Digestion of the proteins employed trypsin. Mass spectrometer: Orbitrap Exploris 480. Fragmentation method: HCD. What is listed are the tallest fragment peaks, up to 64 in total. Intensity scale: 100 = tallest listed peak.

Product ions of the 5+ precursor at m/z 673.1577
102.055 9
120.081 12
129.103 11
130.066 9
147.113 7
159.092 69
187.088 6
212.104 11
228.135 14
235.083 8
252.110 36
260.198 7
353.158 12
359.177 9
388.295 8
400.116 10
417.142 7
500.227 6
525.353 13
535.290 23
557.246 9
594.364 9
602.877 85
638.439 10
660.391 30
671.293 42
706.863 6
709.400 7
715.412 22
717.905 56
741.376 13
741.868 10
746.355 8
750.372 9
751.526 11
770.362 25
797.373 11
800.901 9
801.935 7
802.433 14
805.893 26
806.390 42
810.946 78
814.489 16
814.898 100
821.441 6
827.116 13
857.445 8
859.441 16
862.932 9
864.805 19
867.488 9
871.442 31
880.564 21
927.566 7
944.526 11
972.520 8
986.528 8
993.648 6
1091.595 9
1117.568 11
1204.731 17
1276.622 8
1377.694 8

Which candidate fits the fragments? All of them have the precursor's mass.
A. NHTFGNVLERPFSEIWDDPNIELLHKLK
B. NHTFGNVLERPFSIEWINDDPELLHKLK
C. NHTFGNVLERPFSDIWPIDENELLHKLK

Result: A, NHTFGNVLERPFSEIWDDPNIELLHKLK. Totals of matched b and y ions: 25 for A, 20 for B and 17 for C.

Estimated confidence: firm
Matched peaks:
| m/z | ion |
|---|---|
| 102.055 | E immonium |
| 120.081 | F immonium |
| 129.103 | y1-H2O |
| 147.113 | y1 |
| 159.092 | W immonium |
| 212.104 | internal PN |
| 228.135 | internal NI |
| 235.083 | b2-NH3 |
| 252.110 | b2 |
| 260.198 | y2 |
| 353.158 | b3 |
| 388.295 | y3 |
| 417.142 | internal WDD |
| 500.227 | b4 |
| 525.353 | y4 |
| 557.246 | b5 |
| 594.364 | y10-NH3(2+) |
| 602.877 | y10(2+) |
| 638.439 | y5 |
| 660.391 | y11(2+) |
| 671.293 | b6 |
| 706.863 | b12(2+) |
| 717.905 | y12(2+) |
| 741.376 | b13-H2O(2+) |
| 741.868 | b13-NH3(2+) |
| 750.372 | b13(2+) |
| 751.526 | y6 |
| 770.362 | b7 |
| 801.935 | y13-H2O(2+) |
| 802.433 | y13-NH3(2+) |
| 805.893 | b14-H2O(2+) |
| 806.390 | b14-NH3(2+) |
| 810.946 | y13(2+) |
| 814.898 | b14(2+) |
| 827.116 | y20(3+) |
| 862.932 | b15-NH3(2+) |
| 864.805 | y21(3+) |
| 867.488 | y14(2+) |
| 871.442 | b15(2+) |
| 880.564 | y7 |
| 993.648 | y8 |
Apparently also in the isolation window: KLGVQGTPYFLVNDLVVR (3+), giving y6 715.412, y8 927.566, b9 944.526, b10 1091.595